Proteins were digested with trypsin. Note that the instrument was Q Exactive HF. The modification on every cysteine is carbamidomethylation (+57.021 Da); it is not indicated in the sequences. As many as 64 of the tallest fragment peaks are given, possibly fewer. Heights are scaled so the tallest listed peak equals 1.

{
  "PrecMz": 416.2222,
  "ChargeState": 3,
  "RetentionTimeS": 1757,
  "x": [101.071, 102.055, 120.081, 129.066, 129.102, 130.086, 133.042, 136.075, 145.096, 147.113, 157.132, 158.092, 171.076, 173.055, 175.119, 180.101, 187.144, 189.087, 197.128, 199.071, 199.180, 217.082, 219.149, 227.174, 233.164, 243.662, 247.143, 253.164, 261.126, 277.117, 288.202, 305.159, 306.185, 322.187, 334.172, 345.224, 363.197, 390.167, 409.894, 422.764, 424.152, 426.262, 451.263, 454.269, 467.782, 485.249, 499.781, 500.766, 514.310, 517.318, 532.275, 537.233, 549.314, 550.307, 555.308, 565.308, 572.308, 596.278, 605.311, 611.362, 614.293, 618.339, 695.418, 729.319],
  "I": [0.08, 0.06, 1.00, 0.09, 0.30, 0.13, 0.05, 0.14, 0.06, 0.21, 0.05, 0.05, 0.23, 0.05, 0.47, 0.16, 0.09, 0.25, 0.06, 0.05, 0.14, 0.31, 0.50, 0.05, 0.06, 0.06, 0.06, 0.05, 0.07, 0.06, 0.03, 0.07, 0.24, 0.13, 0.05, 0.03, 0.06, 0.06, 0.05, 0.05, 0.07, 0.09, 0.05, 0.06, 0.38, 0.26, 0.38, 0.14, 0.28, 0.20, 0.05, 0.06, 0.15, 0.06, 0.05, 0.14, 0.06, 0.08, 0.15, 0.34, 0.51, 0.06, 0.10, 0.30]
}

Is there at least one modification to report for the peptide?
Yes, report oxidation on M2.

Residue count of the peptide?
Number of residues: 10.

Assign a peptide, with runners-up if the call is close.
  LM(ox)EFVPPNKR, probable, 90%

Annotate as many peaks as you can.
120.081 [Imm-F] | 175.119 [y1] | 611.362 [y5] | 514.310 [y4] | 306.185 [y5^2] | 424.152 [internal M(ox)EF] | 261.126 [b2] | 102.055 [Imm-E] | 197.128 [b2-64] | 572.308 [b5-64] | 390.167 [b3] | 537.233 [b4] | 158.092 [y1-17]